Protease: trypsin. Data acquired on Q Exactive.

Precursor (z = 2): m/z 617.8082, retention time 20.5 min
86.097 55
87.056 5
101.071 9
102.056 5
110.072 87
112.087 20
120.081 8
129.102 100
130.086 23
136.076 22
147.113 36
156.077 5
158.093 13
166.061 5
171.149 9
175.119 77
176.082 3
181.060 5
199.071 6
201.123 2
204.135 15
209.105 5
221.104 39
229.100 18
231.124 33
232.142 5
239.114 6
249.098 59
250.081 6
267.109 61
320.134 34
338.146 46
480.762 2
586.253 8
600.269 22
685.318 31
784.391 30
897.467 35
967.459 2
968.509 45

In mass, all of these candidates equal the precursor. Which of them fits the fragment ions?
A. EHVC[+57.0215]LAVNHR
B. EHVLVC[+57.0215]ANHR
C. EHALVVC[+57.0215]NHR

C, sequence EHALVVC[+57.0215]NHR. How many b and y ions match? 3 for A, 3 for B and 8 for C.

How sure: 99%
Fragment matches:
* 175.119 = y1
* 586.253 = y4
* 685.318 = y5
* 784.391 = y6
* 897.467 = y7
* 968.509 = y8
* 267.109 = b2
* 338.146 = b3
* 158.093 = y1-NH3
* 249.098 = b2-H2O
* 320.134 = b3-H2O
* 102.056 = a1
* 239.114 = a2
* 209.105 = internal-HA
* 86.097 = L/I immonium
* 87.056 = N immonium
* 110.072 = H immonium
* 112.087 = R-NH3 immonium